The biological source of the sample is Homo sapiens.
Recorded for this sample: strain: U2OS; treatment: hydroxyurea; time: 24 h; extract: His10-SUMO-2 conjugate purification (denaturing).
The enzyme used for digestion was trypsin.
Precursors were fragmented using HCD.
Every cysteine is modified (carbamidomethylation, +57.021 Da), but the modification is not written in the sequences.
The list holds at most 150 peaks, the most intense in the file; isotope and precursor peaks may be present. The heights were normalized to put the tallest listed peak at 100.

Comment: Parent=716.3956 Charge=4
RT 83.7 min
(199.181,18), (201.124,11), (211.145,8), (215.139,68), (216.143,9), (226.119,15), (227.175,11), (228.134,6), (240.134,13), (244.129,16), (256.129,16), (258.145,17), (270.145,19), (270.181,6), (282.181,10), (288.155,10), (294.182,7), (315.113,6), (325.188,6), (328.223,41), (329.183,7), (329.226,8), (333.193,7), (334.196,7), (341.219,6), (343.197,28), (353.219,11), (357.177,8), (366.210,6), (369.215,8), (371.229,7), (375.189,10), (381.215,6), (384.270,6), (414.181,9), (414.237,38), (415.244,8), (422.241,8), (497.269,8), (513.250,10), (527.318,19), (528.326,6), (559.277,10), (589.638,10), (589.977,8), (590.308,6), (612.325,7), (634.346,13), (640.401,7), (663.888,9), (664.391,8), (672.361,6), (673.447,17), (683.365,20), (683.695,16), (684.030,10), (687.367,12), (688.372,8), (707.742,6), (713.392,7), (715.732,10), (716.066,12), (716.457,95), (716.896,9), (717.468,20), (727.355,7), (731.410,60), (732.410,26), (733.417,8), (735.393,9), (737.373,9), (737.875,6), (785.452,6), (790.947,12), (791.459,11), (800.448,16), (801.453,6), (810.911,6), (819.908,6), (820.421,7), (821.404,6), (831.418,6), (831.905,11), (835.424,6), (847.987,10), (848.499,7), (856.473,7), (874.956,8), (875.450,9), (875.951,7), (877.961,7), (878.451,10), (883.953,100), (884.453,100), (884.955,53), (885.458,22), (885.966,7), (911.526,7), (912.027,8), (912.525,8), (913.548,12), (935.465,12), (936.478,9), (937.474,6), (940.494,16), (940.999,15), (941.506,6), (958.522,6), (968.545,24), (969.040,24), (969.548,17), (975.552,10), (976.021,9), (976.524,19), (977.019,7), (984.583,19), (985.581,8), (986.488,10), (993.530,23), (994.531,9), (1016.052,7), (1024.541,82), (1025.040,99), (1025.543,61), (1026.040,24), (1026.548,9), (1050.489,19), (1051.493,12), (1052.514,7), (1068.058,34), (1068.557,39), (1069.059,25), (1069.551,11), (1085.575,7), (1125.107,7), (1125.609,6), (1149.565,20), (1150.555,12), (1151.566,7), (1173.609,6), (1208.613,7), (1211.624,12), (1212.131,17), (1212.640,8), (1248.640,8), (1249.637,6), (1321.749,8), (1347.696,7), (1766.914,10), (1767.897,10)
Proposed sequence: TLLISSLSPALPAEHLEDRLFHQFK, probability 0.99
Modified residues: none | Theoretical neutral mass: 2861.5440 Da | Precursor mass error: +3.3 ppm | Intensity explained: 48% | Bonds covered: 13 of 24 | From protein: Putative RNA-binding protein 15B (RBM15B, Q8NDT2) | Position in protein: 140-164 | Taxon: Homo sapiens | Neutral mass: 2861.553 Da | Order not shown by the fragments: T1-L2, S5-L7, A13-E14, H15-D18, R19-H22, F24-K25
Peak annotations: 294.182 y2 +FK; 422.241 y3 +Q; 975.552 y7; 735.393 y11(2+); 835.424 y13(2+) +AE; 1766.914 y14 +P; 883.953 y14(2+); 589.638 y14(3+); 940.494 y15(2+) +L; 976.021 y16(2+) +A; 1024.541 y17(2+) +P; 683.365 y17(3+); 1068.058 y18(2+) +S; 1211.624 y21(2+) +SSL; 215.139 b2 +TL; 328.223 b3 +L; 958.522 y7-17; 874.956 y14-18(2+); 256.129 internal SPA; 270.145 internal ISS-18; 282.181 internal PAL; 288.155 internal ISS; 353.219 internal ALPA; 369.215 internal LSPA; 375.189 internal SSLS; 216.143 b2 isotope; 329.226 b3 isotope; 589.977 y14(3+) isotope; 590.308 y14(3+) 2nd isotope; 683.695 y17(3+) isotope; 684.030 y17(3+) 2nd isotope; 875.450 y14-18(2+) isotope; 875.951 y14-18(2+) 2nd isotope; 884.453 y14(2+) isotope; 884.955 y14(2+) 2nd isotope; 885.458 y14(2+) 3rd isotope; 940.999 y15(2+) isotope; 941.506 y15(2+) 2nd isotope; 976.524 y16(2+) isotope; 977.019 y16(2+) 2nd isotope; 1025.040 y17(2+) isotope; 1025.543 y17(2+) 2nd isotope; 1026.040 y17(2+) 3rd isotope; 1068.557 y18(2+) isotope; 1069.059 y18(2+) 2nd isotope; 1212.131 y21(2+) isotope; 1212.640 y21(2+) 2nd isotope